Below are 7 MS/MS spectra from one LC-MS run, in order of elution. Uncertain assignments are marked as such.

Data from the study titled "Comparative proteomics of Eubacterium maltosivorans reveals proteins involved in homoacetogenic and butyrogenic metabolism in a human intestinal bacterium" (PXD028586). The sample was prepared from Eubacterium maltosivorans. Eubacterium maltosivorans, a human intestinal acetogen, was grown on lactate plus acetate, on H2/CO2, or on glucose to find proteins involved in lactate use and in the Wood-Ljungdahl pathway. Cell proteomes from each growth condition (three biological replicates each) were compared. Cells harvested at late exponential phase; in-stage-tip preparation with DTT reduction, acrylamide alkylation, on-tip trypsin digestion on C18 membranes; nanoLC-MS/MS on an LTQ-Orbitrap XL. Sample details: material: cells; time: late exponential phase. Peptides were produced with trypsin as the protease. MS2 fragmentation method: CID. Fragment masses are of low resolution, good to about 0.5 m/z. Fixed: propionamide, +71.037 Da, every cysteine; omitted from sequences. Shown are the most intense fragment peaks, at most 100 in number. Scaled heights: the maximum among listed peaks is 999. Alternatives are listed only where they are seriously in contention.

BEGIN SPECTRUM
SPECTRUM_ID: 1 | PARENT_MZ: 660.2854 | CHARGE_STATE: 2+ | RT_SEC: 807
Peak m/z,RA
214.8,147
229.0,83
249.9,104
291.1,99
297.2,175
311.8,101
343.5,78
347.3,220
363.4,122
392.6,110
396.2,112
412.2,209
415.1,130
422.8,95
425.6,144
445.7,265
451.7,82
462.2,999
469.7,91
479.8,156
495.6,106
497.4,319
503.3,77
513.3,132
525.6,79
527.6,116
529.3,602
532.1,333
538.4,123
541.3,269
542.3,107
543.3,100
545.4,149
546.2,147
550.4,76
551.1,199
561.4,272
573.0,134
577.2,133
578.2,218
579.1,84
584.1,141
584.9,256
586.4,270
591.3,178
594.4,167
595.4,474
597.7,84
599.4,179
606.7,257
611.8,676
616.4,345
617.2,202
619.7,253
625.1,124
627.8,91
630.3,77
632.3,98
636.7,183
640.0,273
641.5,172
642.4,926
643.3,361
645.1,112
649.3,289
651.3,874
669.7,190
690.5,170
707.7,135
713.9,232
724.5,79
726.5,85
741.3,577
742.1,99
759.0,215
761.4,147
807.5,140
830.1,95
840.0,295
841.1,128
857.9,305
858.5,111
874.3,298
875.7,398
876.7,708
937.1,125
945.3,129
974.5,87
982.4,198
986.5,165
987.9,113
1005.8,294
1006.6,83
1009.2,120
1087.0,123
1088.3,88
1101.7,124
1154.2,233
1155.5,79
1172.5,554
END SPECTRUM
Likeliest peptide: ENAEDAEVKDAE
Assignment confidence: very high, 99%
Mods: none; Measured neutral mass: 1318.556 Da; Residues whose order the peaks leave open: E1-A3, D10-A11
Fragment ions: 297.2 is b3-H2O | 462.2 is y4 | 503.3 is y9++ | 541.3 is b5-H2O | 561.4 is y5 | 630.3 is b6 | 651.3 is precursor-H2O++ | 690.5 is y6 | 741.3 is b7-H2O | 742.1 is b7-H2O M+1 | 761.4 is y7 | 858.5 is b8 or y8-H2O | 876.7 is y8 | 986.5 is b9 | 1155.5 is b11-NH3 | 1172.5 is b11

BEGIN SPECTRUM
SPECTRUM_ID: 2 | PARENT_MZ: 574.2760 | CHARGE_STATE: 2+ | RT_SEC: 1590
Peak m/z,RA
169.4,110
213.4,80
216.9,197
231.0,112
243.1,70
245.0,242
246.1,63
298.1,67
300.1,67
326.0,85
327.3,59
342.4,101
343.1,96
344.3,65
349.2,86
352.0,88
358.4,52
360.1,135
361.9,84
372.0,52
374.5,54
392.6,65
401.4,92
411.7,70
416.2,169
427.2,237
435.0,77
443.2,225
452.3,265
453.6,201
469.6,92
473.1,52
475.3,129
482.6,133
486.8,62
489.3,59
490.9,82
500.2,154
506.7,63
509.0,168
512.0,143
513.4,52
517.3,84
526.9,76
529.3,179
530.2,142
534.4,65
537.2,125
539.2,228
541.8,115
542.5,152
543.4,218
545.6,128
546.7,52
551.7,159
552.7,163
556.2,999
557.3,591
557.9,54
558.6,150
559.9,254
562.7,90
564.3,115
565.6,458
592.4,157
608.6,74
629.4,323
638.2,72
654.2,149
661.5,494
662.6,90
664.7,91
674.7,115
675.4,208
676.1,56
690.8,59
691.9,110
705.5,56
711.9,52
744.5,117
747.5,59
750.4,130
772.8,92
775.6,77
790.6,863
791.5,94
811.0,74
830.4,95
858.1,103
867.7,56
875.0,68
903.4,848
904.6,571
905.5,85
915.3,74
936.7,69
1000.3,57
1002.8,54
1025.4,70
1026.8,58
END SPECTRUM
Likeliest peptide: IMIEADDNAR
Assignment confidence: very high, 99%
Mods: none; Measured neutral mass: 1146.537 Da; Residues whose order the peaks leave open: I1-M2, A5-D6, N8-R10
Fragment ions: 245.0 is b2 | 358.4 is b3 | 360.1 is y3 | 452.3 is y8++ | 475.3 is y4 | 565.6 is precursor-H2O++ | 661.5 is y6 | 662.6 is y6 M+1 | 790.6 is y7 | 791.5 is y7 M+1 | 903.4 is y8

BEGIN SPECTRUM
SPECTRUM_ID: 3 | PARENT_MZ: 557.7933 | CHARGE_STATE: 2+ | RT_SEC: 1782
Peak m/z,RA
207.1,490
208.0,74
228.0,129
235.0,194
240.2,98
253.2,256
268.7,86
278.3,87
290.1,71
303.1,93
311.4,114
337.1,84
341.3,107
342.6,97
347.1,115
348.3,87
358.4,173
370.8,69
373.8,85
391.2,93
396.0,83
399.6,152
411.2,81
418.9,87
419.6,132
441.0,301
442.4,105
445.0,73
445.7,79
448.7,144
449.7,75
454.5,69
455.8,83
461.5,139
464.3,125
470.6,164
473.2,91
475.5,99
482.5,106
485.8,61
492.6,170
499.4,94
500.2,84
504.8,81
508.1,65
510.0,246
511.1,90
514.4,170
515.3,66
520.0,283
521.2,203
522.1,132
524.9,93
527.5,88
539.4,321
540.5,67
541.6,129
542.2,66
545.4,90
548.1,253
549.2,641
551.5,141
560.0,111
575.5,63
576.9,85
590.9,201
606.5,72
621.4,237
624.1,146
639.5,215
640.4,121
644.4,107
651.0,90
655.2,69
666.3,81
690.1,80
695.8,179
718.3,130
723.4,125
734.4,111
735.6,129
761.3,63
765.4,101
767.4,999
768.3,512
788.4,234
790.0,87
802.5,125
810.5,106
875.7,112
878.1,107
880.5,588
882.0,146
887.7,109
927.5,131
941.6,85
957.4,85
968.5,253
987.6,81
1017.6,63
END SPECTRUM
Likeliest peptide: SFIKEYAEK
Assignment confidence: very high, 99%
Mods: none; Measured neutral mass: 1113.572 Da; Residues whose order the peaks leave open: S1-F2, E5-Y6, A7-E8
Fragment ions: 207.1 is a2 | 235.0 is b2 | 347.1 is y3 | 441.0 is y7++ | 549.2 is precursor-H2O++ | 639.5 is y5 | 767.4 is y6 | 880.5 is y7 | 968.5 is b8

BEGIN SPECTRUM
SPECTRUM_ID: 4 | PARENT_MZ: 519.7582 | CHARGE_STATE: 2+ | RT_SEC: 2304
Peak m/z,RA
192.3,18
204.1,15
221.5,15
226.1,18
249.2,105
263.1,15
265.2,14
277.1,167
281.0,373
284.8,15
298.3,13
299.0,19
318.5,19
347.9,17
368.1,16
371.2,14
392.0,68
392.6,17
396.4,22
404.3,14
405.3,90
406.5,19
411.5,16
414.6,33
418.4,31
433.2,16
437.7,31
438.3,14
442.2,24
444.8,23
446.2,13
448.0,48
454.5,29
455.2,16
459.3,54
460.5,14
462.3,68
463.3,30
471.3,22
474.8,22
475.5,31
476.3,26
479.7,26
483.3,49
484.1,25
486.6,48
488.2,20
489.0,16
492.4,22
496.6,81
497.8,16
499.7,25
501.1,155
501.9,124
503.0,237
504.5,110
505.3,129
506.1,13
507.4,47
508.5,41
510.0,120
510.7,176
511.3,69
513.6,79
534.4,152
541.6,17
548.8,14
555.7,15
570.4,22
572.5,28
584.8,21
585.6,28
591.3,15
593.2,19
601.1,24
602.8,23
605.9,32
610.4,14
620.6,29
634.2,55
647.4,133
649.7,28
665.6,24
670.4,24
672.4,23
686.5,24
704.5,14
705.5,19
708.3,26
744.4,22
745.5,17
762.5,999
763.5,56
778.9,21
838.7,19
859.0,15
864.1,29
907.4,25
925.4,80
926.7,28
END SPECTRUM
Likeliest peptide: IYDLETER
Assignment confidence: very high, 99%
Mods: none; Measured neutral mass: 1037.502 Da; Residues whose order the peaks leave open: T6-R8
Fragment ions: 249.2 is a2 | 277.1 is b2 | 405.3 is y3 | 505.3 is b4 | 506.1 is b4 M+1 | 510.7 is precursor-H2O++ | 534.4 is y4 | 634.2 is b5 | 647.4 is y5 | 744.4 is y6-H2O | 762.5 is y6 | 763.5 is y6 M+1 | 907.4 is y7-H2O | 925.4 is y7

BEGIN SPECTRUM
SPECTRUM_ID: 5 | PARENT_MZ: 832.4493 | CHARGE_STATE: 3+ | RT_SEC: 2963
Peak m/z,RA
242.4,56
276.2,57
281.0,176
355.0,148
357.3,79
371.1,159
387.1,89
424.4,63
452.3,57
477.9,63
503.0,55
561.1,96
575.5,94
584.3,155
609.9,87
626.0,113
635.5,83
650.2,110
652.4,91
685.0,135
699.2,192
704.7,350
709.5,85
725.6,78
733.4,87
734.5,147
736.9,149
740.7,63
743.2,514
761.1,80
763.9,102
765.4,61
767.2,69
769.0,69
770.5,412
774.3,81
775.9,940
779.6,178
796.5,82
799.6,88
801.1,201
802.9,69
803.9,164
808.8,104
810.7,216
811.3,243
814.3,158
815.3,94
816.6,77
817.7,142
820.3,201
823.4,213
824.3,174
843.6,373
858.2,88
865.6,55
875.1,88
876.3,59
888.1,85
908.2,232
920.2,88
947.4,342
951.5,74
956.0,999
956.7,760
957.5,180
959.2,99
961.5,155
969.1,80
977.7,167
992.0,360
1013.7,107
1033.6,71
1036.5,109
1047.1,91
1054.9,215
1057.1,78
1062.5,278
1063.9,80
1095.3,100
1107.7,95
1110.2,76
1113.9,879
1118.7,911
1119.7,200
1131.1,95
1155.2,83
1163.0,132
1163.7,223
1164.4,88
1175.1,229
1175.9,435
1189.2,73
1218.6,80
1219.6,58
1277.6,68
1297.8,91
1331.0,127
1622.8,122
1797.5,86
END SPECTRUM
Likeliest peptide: AVVDEAPKPLKEGVTKEEADEIK
Assignment confidence: very high, 99%
Mods: none; Measured neutral mass: 2494.326 Da; Residues whose order the peaks leave open: A1-V2, D4-E5, P7-K8, P9-E12, G13-V14, T15-E18, A19-E21, I22-K23
Fragment ions: 357.3 is a4 | 575.5 is y5 | 609.9 is y11++ | 704.7 is y6 or y19+++ | 743.2 is y20+++ | 775.9 is y21+++ | 810.7 is b8 | 816.6 is y7-NH3 | 823.4 is b16-H2O++ | 843.6 is y15++ | 947.4 is y17-H2O++ | 956.0 is y17++ | 961.5 is b18++ or y8 | 992.0 is y18++ | 1062.5 is y9 | 1113.9 is y20++ | 1118.7 is b21++ | 1218.6 is y11 | 1219.6 is y11 M+1

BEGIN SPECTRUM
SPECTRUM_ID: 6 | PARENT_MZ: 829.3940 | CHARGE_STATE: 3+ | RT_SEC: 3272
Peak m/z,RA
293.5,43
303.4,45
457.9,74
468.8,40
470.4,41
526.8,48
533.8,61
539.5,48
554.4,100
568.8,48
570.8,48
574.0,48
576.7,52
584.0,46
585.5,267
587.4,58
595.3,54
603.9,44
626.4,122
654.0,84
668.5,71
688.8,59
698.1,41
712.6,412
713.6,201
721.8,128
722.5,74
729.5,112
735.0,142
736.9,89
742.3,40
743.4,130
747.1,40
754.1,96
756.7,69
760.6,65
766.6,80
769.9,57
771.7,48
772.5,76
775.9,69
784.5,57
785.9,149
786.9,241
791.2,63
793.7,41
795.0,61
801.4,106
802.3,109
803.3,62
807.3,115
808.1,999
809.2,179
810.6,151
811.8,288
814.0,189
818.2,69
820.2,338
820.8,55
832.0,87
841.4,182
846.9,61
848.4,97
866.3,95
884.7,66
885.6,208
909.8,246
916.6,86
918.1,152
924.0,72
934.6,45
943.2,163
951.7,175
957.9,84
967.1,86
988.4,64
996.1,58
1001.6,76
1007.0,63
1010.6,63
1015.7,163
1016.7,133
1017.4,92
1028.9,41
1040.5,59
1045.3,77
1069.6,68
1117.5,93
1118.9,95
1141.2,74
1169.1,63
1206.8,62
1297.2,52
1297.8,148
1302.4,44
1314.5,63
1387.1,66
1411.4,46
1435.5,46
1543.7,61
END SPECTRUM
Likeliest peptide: GYMTTVHAYTGDQM(+15.99)TLDGPQRK
Assignment confidence: low, 45%
Runners-up: GYM(+15.99)TTVHAYTGDQMTLDGPQRK - low, 40%
Localization is not certain.
Measured neutral mass: 2485.160 Da
Fragment ions, taking the likeliest candidate: 303.4 is y2 | 554.4 is b5 or b10-H2O++ | 585.5 is y5 | 712.6 is y19+++ | 786.9 is b14++ | 810.6 is y21+++ | 951.7 is b17++ | 967.1 is y17++ | 1297.8 is b12

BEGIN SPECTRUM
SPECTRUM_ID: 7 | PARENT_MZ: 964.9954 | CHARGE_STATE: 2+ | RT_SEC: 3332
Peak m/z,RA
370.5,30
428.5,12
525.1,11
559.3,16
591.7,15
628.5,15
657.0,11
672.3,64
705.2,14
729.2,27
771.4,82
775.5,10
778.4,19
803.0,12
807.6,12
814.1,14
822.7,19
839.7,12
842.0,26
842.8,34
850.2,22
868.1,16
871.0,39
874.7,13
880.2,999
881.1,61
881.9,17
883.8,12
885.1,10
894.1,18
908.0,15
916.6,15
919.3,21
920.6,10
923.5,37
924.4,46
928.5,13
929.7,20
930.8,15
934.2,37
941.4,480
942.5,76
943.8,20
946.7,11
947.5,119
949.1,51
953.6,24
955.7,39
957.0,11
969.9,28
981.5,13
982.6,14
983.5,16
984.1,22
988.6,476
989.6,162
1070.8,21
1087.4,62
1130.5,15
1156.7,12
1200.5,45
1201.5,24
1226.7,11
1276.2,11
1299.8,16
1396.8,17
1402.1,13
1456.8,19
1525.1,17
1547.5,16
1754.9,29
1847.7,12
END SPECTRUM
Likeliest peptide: AVPNM(+15.99)TVLVPADATETQR
Assignment confidence: very high, 99%
Mods: oxidation on M5; Measured neutral mass: 1927.976 Da; Residues whose order the peaks leave open: A1-V2, P3-V7, P10-Q17
Fragment ions: 729.2 is b7 | 871.0 is y16-H2O++ | 880.2 is y16++ | 923.5 is b9-H2O | 924.4 is b9-NH3 | 941.4 is b9 | 942.5 is b9 M+1 | 955.7 is precursor-H2O++ | 988.6 is y9 | 989.6 is y9 M+1 | 1087.4 is y10 | 1200.5 is y11 | 1201.5 is y11 M+1 | 1754.9 is b17